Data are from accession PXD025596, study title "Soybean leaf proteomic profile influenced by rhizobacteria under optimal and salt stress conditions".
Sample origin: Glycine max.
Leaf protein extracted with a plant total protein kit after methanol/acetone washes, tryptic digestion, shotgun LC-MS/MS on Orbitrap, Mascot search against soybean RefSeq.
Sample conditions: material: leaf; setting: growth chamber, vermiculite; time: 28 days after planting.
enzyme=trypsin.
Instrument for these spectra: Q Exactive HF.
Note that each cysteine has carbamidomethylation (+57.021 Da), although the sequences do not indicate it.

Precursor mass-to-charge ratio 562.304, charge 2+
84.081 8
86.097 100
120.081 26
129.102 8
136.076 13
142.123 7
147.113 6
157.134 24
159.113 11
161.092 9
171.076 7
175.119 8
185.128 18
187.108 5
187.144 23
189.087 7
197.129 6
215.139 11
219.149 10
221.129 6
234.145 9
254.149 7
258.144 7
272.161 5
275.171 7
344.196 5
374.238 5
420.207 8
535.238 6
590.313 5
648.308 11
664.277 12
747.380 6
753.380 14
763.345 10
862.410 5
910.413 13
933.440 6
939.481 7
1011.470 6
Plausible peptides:
1. LASVYSEVQK, probability 0.99
Backbone bonds with an ion: 7 of 9; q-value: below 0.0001; Stretches of unproven order: L1-A2, S6-E7
Matched peaks:
ion	m/z
imm. K-17	84.08
imm. L/I	86.10
y_1-18	129.10
imm. Y	136.08
y_1	147.11
a_2	157.13
internal SV-28	159.11
b_2	185.13
internal SV	187.11
b_3-18	254.15
y_2-17	258.14
b_3	272.16
y_2	275.17
y_3	374.24
y_5	590.31
y_6	753.38
y_8	939.48
Probably co-isolated: ITFVEDGESK, charge 2, m/z 562.78; its peaks: b_2 215.14, y_2 234.15, y_4 420.21, y_5 535.24, y_6 664.28, y_7 763.35, y_8 910.41